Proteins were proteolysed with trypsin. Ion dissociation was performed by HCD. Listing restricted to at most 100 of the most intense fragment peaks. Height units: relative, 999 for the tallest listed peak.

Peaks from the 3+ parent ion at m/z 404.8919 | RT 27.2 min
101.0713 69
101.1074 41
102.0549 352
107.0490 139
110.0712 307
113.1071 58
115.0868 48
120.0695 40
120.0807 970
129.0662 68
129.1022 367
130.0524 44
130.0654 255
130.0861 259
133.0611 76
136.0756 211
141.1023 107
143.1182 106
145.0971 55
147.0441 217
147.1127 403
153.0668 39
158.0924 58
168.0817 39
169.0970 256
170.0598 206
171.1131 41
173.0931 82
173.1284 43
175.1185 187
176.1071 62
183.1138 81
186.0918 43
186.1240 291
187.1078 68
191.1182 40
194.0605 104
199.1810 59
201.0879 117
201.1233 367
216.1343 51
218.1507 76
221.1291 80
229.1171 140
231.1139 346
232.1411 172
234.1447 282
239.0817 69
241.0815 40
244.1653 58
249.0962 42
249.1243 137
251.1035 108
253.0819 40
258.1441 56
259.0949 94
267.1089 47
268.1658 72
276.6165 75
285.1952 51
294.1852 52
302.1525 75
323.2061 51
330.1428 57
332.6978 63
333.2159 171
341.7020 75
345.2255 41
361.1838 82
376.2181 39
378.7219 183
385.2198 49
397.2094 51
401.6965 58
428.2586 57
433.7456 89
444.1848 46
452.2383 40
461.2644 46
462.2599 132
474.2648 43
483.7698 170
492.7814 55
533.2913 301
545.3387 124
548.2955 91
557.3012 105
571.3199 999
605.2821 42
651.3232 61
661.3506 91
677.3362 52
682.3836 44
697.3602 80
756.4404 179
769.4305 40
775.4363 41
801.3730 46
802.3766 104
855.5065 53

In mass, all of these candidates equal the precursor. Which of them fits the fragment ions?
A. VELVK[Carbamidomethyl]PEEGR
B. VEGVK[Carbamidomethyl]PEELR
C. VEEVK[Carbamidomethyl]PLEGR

C

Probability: 90%
Annotated peaks:
m/z 571.3199: y5
m/z 201.1233: a2
m/z 102.0549: E immonium
m/z 175.1185: y1
m/z 378.7219: y6^2
m/z 756.4404: y6
m/z 232.1411: y2
m/z 483.7698: y8-H2O^2
m/z 229.1171: b2
m/z 557.3012: y9^2
m/z 548.2955: y9-H2O^2
m/z 361.1838: y3
m/z 158.0924: y1-NH3
m/z 428.2586: y7^2
m/z 492.7814: y8^2
m/z 855.5065: y7
m/z 397.2094: PLEG internal
m/z 474.2648: y4